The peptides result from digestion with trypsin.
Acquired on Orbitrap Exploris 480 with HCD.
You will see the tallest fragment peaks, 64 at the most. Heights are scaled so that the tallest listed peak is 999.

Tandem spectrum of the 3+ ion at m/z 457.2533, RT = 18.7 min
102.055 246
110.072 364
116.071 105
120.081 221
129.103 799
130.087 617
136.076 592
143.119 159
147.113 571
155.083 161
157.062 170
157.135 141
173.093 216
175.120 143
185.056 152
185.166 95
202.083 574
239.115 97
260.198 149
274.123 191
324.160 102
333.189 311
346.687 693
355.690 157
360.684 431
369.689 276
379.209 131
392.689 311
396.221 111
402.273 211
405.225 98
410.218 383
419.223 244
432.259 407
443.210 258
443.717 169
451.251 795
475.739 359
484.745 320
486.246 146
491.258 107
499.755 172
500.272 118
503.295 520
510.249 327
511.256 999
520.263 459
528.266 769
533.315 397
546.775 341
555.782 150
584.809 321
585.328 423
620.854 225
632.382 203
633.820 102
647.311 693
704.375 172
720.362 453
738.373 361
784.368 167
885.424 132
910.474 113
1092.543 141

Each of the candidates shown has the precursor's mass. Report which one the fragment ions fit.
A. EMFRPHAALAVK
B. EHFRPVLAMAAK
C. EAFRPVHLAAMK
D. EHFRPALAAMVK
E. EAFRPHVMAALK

The answer is E, EAFRPHVMAALK.

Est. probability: 99%
Peak annotations: 102.055 -> a1, 110.072 -> imm H, 120.081 -> imm F, 129.103 -> y1-H2O, 130.087 -> y1-NH3, 147.113 -> y1, 173.093 -> a2, 260.198 -> y2, 274.123 -> MAA internal, 360.684 -> b6-H2O²⁺, 369.689 -> b6²⁺, 402.273 -> y4, 410.218 -> b7-H2O²⁺, 419.223 -> b7²⁺, 451.251 -> parent-H2O³⁺, 475.739 -> b8-H2O²⁺, 484.745 -> b8²⁺, 486.246 -> b4-H2O, 503.295 -> y9-NH3²⁺, 511.256 -> b9-H2O²⁺, 520.263 -> b9²⁺, 533.315 -> y5, 546.775 -> b10-H2O²⁺, 555.782 -> b10²⁺, 620.854 -> y11²⁺, 632.382 -> y6, 720.362 -> b6-H2O, 738.373 -> b6, 1092.543 -> b10-H2O
Another precursor seems to contribute: SNLGLTHHMFGR, charge 3, m/z 457.23; its peaks: 175.120 -> y1, 202.083 -> b2, 379.209 -> y3, 510.249 -> y4, 647.311 -> y5, 784.368 -> y6, 885.424 -> y7